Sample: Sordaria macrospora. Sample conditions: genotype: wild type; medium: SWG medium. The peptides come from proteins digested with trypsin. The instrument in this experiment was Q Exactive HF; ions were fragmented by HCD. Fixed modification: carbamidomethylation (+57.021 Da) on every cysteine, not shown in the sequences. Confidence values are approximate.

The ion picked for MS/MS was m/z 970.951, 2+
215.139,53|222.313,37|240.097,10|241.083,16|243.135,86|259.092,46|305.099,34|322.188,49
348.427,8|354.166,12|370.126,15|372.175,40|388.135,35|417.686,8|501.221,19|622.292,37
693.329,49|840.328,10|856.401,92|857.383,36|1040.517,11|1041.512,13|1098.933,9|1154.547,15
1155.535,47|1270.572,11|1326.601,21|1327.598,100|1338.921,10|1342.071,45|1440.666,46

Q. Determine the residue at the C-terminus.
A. R = arginine.

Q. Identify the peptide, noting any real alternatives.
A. IEEELGDN[+0.9840]AIYAGENFR
ID confidence: 0.90

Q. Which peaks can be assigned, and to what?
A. 215.14: a(2) | 241.08: internal EE-H2O | 243.14: b(2) | 259.09: internal EE | 322.19: y(2) | 354.17: b(3)-H2O | 370.13: internal EEE-H2O | 372.18: b(3) | 388.14: internal EEE | 501.22: b(4) | 622.29: y(5) | 693.33: y(6) | 856.40: y(7) | 1040.52: y(9) | 1041.51: y(9) isotope | 1155.54: y(10) | 1270.57: y(11) | 1327.60: y(12) | 1440.67: y(13)

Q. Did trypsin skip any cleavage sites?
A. None.